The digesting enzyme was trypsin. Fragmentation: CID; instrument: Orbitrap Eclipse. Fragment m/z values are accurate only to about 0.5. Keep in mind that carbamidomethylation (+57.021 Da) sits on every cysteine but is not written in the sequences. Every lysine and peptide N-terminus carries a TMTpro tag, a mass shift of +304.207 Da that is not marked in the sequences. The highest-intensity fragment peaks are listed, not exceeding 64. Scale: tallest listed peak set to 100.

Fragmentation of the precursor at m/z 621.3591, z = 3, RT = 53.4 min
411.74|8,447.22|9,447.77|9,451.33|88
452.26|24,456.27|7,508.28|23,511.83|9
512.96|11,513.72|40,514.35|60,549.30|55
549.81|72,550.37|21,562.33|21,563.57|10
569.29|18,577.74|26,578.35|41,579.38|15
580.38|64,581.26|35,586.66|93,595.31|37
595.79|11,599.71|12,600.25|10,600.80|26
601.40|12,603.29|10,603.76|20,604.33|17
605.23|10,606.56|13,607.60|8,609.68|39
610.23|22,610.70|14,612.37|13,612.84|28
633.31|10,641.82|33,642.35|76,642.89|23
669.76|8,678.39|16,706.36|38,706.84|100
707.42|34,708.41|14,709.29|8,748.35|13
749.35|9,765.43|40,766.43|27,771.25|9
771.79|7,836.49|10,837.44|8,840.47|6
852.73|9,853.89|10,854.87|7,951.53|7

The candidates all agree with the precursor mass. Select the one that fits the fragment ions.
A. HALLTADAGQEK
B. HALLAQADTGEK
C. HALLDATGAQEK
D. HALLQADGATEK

A

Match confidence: high
Assigned peaks: 451.33 [y(1)], 452.26 [y(1) M+1], 456.27 [b(6)^2+], 511.83 [y(7)^2+], 513.72 [b(7)^2+], 549.81 [b(8)^2+], 562.33 [y(8)^2+ or y(2)-H2O], 577.74 [b(9)^2+], 580.38 [y(2)], 642.35 [b(10)^2+], 706.84 [b(11)^2+], 765.43 [y(4)], 836.49 [y(5)], 840.47 [b(5)], 951.53 [y(6)]